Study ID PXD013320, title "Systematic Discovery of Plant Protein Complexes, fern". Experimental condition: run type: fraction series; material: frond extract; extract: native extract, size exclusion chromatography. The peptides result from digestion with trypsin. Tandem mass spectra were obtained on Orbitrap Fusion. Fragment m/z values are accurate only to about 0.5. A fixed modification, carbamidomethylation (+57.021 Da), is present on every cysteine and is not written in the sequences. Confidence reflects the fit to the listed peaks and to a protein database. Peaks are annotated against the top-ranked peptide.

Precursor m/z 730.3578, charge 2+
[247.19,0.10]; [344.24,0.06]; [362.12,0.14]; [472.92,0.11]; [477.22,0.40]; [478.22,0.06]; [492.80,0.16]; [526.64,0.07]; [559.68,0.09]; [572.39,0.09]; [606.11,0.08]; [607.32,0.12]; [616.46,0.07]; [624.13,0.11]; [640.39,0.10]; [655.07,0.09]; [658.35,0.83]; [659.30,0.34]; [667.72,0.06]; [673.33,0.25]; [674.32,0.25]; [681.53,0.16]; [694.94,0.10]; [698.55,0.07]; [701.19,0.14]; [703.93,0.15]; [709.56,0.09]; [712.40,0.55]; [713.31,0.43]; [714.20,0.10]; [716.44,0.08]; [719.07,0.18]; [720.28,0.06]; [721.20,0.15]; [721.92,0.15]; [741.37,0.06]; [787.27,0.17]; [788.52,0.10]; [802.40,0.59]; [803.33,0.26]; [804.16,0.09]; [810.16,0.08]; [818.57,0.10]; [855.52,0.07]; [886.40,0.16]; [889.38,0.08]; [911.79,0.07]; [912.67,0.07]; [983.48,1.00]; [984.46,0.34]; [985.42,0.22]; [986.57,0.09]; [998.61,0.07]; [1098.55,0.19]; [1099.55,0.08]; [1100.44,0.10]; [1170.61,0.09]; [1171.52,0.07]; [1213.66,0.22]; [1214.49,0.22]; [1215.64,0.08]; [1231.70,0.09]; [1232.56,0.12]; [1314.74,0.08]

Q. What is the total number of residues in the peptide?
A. The peptide has 13 residues.

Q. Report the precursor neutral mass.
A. First m/z − 1.00728, then × 2: 1458.701 Da.

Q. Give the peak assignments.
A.
* 658.35 = y6+
* 787.27 = y7+
* 886.40 = y8+
* 983.48 = y9+
* 1098.55 = y10+
* 1213.66 = y11+
* 607.32 = y11++
* 247.19 = b2+
* 362.12 = b3+
* 477.22 = b4+
* 673.33 = b6+
* 802.40 = b7+
* 1170.61 = b11+
* 640.39 = y6-H2O+
* 344.24 = b3-H2O+
* 721.20 = p-H2O++
* 478.22 = b4+ iso1
* 659.30 = y6+ iso1
* 803.33 = b7+ iso1
* 984.46 = y9+ iso1
* 1099.55 = y10+ iso1
* 1171.52 = b11+ iso1

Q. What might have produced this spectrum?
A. FVDDPVEPTGLDR - firm, 99%